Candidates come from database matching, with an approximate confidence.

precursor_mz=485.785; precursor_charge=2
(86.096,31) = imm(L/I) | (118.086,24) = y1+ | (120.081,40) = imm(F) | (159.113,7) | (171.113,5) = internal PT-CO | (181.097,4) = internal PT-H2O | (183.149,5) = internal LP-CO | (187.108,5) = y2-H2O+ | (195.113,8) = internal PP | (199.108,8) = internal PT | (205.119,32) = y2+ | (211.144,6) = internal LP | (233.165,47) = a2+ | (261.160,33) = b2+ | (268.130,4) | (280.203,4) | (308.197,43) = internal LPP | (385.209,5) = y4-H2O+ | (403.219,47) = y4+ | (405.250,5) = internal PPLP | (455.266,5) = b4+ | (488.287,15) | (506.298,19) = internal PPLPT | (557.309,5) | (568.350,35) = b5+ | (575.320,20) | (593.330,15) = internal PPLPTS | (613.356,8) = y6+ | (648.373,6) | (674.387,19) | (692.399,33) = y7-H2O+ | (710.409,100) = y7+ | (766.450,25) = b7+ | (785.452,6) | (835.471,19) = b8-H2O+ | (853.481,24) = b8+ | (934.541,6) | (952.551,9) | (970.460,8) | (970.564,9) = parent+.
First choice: FLPPLPTSV
Assignment confidence: high, 99%
Modified residues: none; Elemental formula: C48H75N9O12; Theoretical neutral mass: 969.5535 Da; Share of listed intensity explained: 85%; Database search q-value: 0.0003; Stretches of unproven order: F1-L2, P6-T7

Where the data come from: Species of origin: Homo sapiens. Sample details: run type: fraction series; strain: SK-N-MC expressing HLA-A*02:01; material: cells; health: Ewing sarcoma; treatment: untreated; extract: HLA class I peptides (bb7.2 immunoprecipitation); fraction: 7. No protease step here; the peptides were measured undigested. Instrument | Orbitrap Fusion.